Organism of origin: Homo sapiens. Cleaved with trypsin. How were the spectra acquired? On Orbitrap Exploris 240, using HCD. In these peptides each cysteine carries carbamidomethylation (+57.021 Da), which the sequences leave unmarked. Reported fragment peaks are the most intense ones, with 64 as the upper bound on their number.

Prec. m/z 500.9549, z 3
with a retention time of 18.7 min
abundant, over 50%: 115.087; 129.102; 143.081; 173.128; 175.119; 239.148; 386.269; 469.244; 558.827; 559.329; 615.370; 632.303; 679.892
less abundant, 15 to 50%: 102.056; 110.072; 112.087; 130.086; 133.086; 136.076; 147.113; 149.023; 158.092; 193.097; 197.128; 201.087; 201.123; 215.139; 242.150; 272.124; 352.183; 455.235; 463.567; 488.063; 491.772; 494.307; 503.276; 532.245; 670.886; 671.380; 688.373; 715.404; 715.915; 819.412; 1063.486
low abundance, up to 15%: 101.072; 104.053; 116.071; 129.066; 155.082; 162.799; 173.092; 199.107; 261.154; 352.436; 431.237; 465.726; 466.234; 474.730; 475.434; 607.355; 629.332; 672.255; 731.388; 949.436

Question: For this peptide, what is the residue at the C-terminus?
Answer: It is arginine (R).

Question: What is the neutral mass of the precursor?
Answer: Neutral mass: 1499.843 Da; formula: (m/z − 1.00728) × 3.

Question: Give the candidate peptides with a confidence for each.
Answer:
#1 AAELETDIRAKKR (confidence 99%)

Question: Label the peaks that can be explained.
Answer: 102.056 -> Imm-E; 112.087 -> Imm-R-17; 115.087 -> a2; 143.081 -> b2; 158.092 -> y1-17; 175.119 -> y1; 272.124 -> b3; 386.269 -> y6^2+; 494.307 -> y8^2+; 558.827 -> y9^2+; 559.329 -> y9^2+ 13C; 615.370 -> y10^2+; 670.886 -> y11-18^2+; 671.380 -> y11-17^2+; 679.892 -> y11^2+; 715.404 -> y12^2+

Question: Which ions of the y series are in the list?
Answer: y1, y6, y8, y9, y10, y11 and y12.

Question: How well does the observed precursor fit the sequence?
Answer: Calculated m/z 500.9546 implies an error of +0.6 ppm.